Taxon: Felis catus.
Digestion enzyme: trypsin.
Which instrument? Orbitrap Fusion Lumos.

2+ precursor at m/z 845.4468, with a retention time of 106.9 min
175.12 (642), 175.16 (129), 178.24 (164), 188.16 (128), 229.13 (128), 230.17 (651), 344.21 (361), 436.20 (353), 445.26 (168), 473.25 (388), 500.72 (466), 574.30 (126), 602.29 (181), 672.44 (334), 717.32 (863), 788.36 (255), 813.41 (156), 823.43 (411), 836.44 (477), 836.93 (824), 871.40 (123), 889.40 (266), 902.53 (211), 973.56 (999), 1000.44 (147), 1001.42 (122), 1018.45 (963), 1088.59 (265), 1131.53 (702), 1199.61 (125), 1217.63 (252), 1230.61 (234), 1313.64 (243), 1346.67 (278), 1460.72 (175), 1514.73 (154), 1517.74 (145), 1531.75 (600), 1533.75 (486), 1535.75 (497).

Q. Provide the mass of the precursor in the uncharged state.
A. 1688.879 Da, which is the difference m/z − 1.00728 multiplied by 2.

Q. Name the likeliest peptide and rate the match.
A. (+229.16)-NEEDATELVTLAR
Reliability: very strong

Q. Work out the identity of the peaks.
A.
ion	m/z
y1	175.12
y6	672.44
y8	902.53
y9	973.56
y10	1088.59
y11	1217.63
y12	1346.67
b1	344.21
b2	473.25
b3	602.29
b4	717.32
b5	788.36
b6	889.40
b7	1018.45
b8	1131.53
b9	1230.61
y2-NH3	229.13
y11-H2O	1199.61
b6-H2O	871.40
b7-H2O	1000.44
b7-NH3	1001.42
b10-H2O	1313.64
a2	445.26
a3	574.30
p-H2O^2	836.44
p-NH3^2	836.93
intact tag	230.17